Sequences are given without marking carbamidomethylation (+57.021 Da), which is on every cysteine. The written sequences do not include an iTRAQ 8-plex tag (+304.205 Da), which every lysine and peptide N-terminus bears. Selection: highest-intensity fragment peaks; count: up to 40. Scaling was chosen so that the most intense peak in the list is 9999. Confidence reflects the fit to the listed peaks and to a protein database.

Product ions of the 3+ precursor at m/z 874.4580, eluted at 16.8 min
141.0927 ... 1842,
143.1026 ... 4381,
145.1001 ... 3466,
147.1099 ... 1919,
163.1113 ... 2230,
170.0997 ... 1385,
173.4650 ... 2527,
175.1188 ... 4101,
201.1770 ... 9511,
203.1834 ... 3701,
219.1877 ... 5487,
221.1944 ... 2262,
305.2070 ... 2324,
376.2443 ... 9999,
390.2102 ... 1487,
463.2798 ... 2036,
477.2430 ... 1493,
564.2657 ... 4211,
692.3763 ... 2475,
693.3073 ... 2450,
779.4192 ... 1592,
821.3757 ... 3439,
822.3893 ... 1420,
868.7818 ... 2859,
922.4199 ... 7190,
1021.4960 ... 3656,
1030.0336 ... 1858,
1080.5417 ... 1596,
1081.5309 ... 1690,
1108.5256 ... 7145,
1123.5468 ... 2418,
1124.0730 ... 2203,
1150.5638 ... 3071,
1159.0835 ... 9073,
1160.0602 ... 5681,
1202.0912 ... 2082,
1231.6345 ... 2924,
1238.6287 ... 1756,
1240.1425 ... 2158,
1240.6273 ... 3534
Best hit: ASTQSSSQKSVTQESSSQR (prob. 0.99)
Formula: C91[13C]14H181N33[15N]2O42; Cleavages seen: 14 of 18; Observed mass: 2620.352 Da; Order not shown by the fragments: T3-Q4, S6-Q8, S17-Q18
Fragment ions: 376.2443 [b1] | 922.4199 [y8] | 1108.5256 [y10] | 564.2657 [y5] | 175.1188 [y1] | 1021.4960 [y9] | 821.3757 [y7] | 868.7818 [prec-NH3 3+] | 692.3763 [b4] | 693.3073 [y6] | 1123.5468 [y18 2+] | 463.2798 [b2] | 1081.5309 [b8] | 779.4192 [b5] | 477.2430 [y4] | 390.2102 [y3]

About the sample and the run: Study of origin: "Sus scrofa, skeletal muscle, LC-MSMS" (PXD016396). The sample material stems from Sus scrofa domesticus. Sample details: run type: fraction series; strain: Duroc x Landrace x Large White crossbred; material: longissimus dorsi skeletal muscle; multiplexed diets: control (1.31% lysine), lysine deficiency (0.83% lysine), lysine rescue, pooled reference; fraction: 10. The peptides result from digestion with trypsin. Spectra were acquired by HCD fragmentation; the instrument was Orbitrap Fusion.